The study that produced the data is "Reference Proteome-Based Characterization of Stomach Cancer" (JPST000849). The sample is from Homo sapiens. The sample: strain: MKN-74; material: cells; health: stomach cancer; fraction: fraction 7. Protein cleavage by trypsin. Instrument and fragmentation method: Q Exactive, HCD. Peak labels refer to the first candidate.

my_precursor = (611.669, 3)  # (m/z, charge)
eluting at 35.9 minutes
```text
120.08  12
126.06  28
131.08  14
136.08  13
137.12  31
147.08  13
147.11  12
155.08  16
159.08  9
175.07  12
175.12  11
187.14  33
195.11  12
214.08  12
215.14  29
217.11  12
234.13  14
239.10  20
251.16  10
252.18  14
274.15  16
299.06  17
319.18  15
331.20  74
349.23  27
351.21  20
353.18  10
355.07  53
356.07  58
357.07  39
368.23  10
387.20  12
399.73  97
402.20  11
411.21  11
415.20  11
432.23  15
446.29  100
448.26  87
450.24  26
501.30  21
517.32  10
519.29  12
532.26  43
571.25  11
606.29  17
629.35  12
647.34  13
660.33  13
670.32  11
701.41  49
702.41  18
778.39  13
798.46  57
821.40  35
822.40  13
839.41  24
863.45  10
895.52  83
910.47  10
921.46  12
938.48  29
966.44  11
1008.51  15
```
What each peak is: y2 at 252.18 | y3 at 349.23 | y3²⁺ at 175.12 | y4 at 446.29 | y5 at 517.32 | y7 at 701.41 | y7²⁺ at 351.21 | y8 at 798.46 | y8²⁺ at 399.73 | y9 at 895.52 | y9²⁺ at 448.26 | b2 at 251.16 | b8 at 839.41 | b9 at 938.48 | y1-H2O at 137.12 | b2-NH3 at 234.13 | b6-H2O at 647.34 | b8-H2O at 821.40 | b8-NH3 at 822.40 | b8-H2O²⁺ at 411.21 | b9-NH3 at 921.46 | int. SA-CO at 131.08 | int. SS-CO at 147.08 | int. PG at 155.08 | int. SA at 159.08 | int. SS at 175.07 | int. PP at 195.11 | int. PPSA at 353.18 | int. PGPY at 415.20 | int. PPPSA at 450.24 | immonium Y at 136.08
Call: NK[+8.0142]PGPYSSVPPPSAPPPK[+8.0142] (prob. 0.99)
Modifications: a heavy SILAC label on K2 and a heavy SILAC label on K18
Monoisotopic mass: 1831.9803 Da
Backbone bonds with an ion: 9 of 17
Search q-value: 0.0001
Organism: Homo sapiens
Observed mass: 1831.985 Da